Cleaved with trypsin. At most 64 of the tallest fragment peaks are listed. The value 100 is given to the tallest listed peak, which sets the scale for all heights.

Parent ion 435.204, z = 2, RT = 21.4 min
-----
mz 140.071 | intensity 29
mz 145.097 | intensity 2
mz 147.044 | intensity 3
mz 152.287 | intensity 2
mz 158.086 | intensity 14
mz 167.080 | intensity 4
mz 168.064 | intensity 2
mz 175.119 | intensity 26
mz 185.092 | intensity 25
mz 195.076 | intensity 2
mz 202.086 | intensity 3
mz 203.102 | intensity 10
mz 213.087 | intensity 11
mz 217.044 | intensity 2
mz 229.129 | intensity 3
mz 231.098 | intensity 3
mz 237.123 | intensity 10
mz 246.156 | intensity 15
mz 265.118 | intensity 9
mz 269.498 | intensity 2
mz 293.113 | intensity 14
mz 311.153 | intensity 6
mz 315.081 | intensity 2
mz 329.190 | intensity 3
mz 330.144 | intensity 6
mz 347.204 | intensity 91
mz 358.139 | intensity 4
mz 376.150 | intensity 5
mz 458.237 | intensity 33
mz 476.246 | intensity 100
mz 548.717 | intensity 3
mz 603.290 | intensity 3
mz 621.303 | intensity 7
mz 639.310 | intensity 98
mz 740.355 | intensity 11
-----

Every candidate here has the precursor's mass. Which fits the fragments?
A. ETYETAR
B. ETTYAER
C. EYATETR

Candidate A: ETYETAR. b and y ions matched: 7 for A, 4 for B and 3 for C.

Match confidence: secure, 99%
Fragment matches: 175.119: y1; 203.102: a2; 213.087: b2-H2O; 229.129: y2-NH3; 231.098: b2; 237.123: int(TY-CO); 246.156: y2; 265.118: int(TY); 293.113: int(YE); 311.153: y5-H2O++; 329.190: y3-H2O; 347.204: y3; 376.150: b3-H2O; 458.237: y4-H2O; 476.246: y4; 621.303: y5-H2O; 639.310: y5; 740.355: y6